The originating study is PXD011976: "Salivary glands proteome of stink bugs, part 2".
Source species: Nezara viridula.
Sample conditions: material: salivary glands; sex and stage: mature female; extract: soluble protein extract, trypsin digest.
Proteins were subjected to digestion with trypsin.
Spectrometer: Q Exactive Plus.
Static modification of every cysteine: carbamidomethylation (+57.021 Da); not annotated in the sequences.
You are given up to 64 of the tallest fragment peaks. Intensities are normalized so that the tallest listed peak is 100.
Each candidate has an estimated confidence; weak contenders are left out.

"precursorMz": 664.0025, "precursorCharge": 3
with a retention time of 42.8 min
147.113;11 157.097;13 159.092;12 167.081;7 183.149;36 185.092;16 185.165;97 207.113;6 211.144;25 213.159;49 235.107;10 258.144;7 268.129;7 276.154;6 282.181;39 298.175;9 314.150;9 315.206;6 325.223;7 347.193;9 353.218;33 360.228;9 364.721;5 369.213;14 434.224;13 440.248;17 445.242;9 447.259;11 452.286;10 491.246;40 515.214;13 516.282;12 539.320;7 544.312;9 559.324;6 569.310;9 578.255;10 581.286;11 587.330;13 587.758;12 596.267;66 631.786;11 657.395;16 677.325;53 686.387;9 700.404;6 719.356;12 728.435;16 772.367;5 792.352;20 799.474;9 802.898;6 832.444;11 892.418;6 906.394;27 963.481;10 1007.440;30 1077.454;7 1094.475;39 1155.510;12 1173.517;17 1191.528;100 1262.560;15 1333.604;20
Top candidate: VIFSPIAAPSTNDWGSAEK
Certainty: high
Other contenders: nothing close
Formula: C90H136N22O29
Calculated monoisotopic mass: 1988.9844 Da
Intensity explained: 82%
Backbone bonds with an ion: 17 of 18
Neutral mass: 1988.986 Da
Peak assignments: 147.113 [y1 +K] | 276.154 [y2 +E] | 347.193 [y3 +A] | 434.224 [y4 +S] | 491.246 [y5 +G] | 677.325 [y6 +W] | 792.352 [y7 +D] | 906.394 [y8 +N] | 1007.440 [y9 +T] | 1094.475 [y10 +S] | 1191.528 [y11 +P] | 596.267 [y11 2+] | 1262.560 [y12 +A] | 631.786 [y12 2+] | 1333.604 [y13 +A] | 772.367 [y15 2+ +PI] | 213.159 [b2 +VI] | 360.228 [b3 +F] | 447.259 [b4 +S] | 544.312 [b5 +P] | 657.395 [b6 +I] | 728.435 [b7 +A] | 799.474 [b8 +A] | 258.144 [y2-H2O] | 1077.454 [y10-NH3] | 1173.517 [y11-H2O] | 587.758 [y11-NH3 2+] | 185.165 [a2] | 157.097 [int(SP-CO)] | 167.081 [int(SP-H2O)] | 183.149 [int(PI-CO)] | 185.092 [int(SP)] | 207.113 [int(FS-CO)] | 211.144 [int(PI)] | 235.107 [int(FS)] | 282.181 [int(PIA)] | 298.175 [int(SPI)] | 353.218 [int(PIAA)] | 369.213 [int(SPIA)] | 445.242 [int(IFSP)] | 159.092 [imm. W]
Probable co-eluting peptide: YSHYDLIHMIGGIESEK (3+), giving 719.356 [y7] | 832.444 [y8] | 892.418 [b7] | 963.481 [y9]